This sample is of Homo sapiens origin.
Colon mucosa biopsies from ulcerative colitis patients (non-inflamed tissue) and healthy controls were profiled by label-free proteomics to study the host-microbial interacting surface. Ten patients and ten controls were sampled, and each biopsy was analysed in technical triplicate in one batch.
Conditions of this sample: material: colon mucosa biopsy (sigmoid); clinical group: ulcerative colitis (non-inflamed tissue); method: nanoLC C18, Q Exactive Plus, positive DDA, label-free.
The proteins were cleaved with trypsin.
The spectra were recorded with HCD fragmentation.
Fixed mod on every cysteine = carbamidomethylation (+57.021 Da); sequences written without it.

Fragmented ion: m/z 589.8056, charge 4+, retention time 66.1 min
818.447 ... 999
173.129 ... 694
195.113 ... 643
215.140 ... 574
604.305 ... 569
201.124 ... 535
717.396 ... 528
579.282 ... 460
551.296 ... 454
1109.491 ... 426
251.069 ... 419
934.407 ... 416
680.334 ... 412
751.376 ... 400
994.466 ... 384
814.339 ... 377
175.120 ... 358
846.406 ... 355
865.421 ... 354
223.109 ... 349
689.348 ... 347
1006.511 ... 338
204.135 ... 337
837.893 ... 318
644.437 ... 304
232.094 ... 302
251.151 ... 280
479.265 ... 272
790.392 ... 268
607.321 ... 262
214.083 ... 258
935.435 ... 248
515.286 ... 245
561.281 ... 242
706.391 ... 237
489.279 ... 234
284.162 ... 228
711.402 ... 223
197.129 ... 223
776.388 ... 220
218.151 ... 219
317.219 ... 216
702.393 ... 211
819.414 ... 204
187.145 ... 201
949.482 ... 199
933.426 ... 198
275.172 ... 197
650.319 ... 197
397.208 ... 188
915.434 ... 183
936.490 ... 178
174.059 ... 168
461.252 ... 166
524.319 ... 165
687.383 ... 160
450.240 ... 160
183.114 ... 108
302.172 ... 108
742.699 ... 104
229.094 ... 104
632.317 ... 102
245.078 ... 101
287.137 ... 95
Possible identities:
* LSLTLHPDKNKDENAETQFR 99%
Modifications: none; Formula: C101H162N30O35; Calculated mass: 2355.1819 Da; Error: +4.8 ppm; Bonds covered: 9 of 19; Protein match: DnaJ homolog subfamily C member 1 (DNAJC1, Q96KC8); Residues: 88-107
Interpreted peaks:
- 173.129: a2
- 175.120: y1
- 183.114: b2-18
- 201.124: b2
- 284.162: internal-SLT-18
- 302.172: internal-SLT
- 551.296: y4
- 680.334: y5
- 751.376: y6
- 837.893: y14-17^2
- 846.406: y14^2
- 865.421: y7
- 994.466: y8
- 1109.491: y9